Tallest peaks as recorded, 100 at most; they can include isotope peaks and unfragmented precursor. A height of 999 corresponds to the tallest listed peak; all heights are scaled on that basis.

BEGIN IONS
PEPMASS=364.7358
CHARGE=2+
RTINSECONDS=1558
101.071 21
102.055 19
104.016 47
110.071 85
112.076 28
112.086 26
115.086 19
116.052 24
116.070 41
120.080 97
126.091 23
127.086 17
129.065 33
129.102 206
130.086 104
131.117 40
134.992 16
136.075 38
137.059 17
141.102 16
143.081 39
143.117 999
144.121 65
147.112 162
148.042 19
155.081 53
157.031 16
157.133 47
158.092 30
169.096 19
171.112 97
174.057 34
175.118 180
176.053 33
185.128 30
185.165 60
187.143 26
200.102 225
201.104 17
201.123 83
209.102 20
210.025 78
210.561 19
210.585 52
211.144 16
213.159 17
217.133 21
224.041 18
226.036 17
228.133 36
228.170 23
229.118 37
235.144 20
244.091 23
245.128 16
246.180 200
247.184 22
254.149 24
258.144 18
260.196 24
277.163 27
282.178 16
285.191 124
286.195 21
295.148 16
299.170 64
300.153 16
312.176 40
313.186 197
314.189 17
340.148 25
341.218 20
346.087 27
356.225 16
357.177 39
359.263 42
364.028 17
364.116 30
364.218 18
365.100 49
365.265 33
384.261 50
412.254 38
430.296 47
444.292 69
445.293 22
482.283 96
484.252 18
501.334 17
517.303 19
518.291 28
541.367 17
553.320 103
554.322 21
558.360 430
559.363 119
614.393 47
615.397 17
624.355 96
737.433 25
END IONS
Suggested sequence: GIGAAIVK
Confidence: confident
Formula: C33H61N9O9; Precursor mass error: -3.0 ppm; Bonds covered: 6 of 7; Neutral mass: 727.457 Da; Order not fixed by the main ion series: G1-I2
Labelled peaks: {"147.112": "y1", "246.180": "y2", "359.263": "y3", "430.296": "y4", "501.334": "y5", "558.360": "y6", "171.112": "b2", "228.133": "b3", "299.170": "b4", "129.102": "y1-H2O", "130.086": "y1-NH3", "228.170": "y2-H2O", "143.117": "a2", "356.225": "prec-NH3^2", "200.102": "GAA internal", "313.186": "IGAA internal", "144.121": "a2 isotope", "201.104": "GAA internal isotope", "247.184": "y2 isotope", "314.189": "IGAA internal isotope", "559.363": "y6 isotope"}

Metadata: Protease for the digest: trypsin. Spectra from Q Exactive HF.